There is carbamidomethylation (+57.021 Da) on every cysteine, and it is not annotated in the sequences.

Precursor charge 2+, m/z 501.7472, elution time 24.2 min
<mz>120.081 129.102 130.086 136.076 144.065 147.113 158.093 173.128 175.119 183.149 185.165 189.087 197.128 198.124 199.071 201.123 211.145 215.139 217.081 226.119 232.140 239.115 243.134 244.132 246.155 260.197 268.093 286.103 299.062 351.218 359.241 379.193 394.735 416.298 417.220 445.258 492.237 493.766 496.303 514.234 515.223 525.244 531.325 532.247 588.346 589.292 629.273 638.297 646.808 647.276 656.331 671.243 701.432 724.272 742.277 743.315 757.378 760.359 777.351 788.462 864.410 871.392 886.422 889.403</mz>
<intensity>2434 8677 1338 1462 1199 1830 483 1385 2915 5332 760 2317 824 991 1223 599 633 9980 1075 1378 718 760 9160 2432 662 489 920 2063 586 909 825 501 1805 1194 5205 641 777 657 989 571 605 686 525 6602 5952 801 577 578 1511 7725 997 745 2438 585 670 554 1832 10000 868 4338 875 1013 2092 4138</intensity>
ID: IEIDDGQGR, 0.99
Modifications: none
Calculated mass: 1001.4778 Da
Mass error: +2.1 ppm
Matched intensity: 44%
Backbone bonds with an ion: 7 of 8
Species: Dicentrarchus labrax
Precursor neutral mass: 1001.480 Da
Peak labels: y_1-NH3+ (158.093); y_1+ (175.119); a_2+ (215.139); y_2+ (232.140); b_2+ (243.134); y_4+ (417.220); y_5-H2O+ (514.234); y_5-NH3+ (515.223); y_5+ (532.247); y_6+ (647.276); y_7+ (760.359); y_8-H2O+ (871.392); y_8+ (889.403)

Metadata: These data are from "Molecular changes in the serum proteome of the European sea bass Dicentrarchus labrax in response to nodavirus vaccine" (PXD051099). organism=Dicentrarchus labrax. The sample: material: blood serum. Protease used: trypsin. Instrument of acquisition: Orbitrap Exploris 480.